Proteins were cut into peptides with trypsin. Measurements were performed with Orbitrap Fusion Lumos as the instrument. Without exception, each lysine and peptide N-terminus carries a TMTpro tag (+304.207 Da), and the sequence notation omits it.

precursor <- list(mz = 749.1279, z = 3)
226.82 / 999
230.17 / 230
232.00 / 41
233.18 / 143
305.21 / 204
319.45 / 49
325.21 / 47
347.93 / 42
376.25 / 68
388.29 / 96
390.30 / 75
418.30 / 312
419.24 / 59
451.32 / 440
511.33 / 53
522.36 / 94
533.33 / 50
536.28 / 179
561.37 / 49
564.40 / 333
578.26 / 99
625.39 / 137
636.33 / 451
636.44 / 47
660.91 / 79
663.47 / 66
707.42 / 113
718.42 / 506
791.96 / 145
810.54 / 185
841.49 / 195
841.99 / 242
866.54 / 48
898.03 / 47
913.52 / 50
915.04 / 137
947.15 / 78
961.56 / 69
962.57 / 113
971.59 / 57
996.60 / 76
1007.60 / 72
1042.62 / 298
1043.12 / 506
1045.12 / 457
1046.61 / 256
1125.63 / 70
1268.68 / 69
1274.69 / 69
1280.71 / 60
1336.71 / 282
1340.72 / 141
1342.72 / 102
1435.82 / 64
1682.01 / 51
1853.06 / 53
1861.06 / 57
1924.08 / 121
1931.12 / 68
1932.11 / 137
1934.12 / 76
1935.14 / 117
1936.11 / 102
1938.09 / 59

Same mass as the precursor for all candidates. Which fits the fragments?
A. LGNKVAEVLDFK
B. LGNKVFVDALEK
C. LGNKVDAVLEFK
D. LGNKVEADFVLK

Answer: D
The matched b and y ions number 6 for A, 5 for B, 5 for C and 14 for D.

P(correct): 0.99
Labelled peaks: tag ion 305.21, a(1) 390.30, b(1) 418.30, y(1) 451.32, b(4)++ 511.33, a(3) 561.37, y(2) 564.40, b(6)++ 625.39, b(7)++ 660.91, y(3) 663.47, b(8)++ 718.42, b(9)++ 791.96, y(4) 810.54, b(10)++ 841.49, b(10)++ iso1 841.99, b(11)++ 898.03, y(6) 996.60, y(7) 1125.63